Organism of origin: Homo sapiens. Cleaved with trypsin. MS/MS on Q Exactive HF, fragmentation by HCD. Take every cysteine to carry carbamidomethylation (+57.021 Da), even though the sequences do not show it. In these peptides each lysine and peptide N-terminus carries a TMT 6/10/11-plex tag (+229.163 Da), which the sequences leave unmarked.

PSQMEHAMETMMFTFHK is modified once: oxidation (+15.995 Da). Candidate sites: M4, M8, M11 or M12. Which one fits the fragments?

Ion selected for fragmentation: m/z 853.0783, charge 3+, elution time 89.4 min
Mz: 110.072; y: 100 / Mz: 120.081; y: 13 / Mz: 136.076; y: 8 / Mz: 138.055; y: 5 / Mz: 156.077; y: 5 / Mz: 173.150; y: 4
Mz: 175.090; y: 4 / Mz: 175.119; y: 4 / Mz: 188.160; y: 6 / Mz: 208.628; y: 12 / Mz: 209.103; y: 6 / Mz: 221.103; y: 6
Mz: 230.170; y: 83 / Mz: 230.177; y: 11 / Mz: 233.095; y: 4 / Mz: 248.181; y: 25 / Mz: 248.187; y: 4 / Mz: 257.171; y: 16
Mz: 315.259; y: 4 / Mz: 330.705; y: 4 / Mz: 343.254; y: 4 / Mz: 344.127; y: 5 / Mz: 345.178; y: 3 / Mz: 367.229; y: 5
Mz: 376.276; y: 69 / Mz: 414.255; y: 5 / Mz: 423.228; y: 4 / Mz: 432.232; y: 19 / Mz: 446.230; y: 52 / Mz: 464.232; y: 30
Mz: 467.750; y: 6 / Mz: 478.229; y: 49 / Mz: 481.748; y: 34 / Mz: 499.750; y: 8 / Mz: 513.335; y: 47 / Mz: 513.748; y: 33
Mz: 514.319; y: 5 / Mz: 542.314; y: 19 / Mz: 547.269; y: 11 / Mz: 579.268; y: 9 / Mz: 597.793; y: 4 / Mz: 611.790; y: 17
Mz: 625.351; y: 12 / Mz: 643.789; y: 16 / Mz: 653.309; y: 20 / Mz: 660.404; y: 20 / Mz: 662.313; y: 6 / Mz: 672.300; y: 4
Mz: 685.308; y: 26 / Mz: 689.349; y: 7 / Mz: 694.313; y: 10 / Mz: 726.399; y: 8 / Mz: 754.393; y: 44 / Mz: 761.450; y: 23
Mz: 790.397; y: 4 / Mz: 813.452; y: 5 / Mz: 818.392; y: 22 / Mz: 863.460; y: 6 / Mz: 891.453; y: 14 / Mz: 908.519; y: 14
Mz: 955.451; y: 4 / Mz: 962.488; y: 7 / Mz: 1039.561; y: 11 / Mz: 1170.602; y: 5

What is seen for b6(2+) at 478.229, b7(2+) at 513.748 and b5 at 818.392 fits M4 and does not fit M8. Putting the modification on M4 matches b6(2+) at 478.229, b7(2+) at 513.748 and b5 at 818.392; putting it on M11 does not. Agreement with b6(2+) at 478.229, b7(2+) at 513.748 and b5 at 818.392 is found for M4 but not for M12. The modification is on M4: PSQM[Oxidation]EHAMETMMFTFHK.

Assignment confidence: secure, 99%
Matched peaks:
  110.072 immonium H
  120.081 immonium F
  209.103 int HA
  230.170 tag ion
  233.095 int TM
  257.171 y2(2+)
  330.705 y3(2+)
  376.276 y1
  414.255 b2
  478.229 b6(2+)
  513.335 y2
  513.748 b7(2+)
  514.319 a3
  542.314 b3
  579.268 b8(2+)
  625.351 b4-CH4SO
  643.789 b9(2+)
  660.404 y3
  685.308 b10-H2O(2+)
  689.349 b4
  694.313 b10(2+)
  754.393 b5-CH4SO
  761.450 y4
  790.397 a5
  818.392 b5
  891.453 b6-CH4SO
  908.519 y5
  955.451 b6
  962.488 b7-CH4SO
  1039.561 y6
  1170.602 y7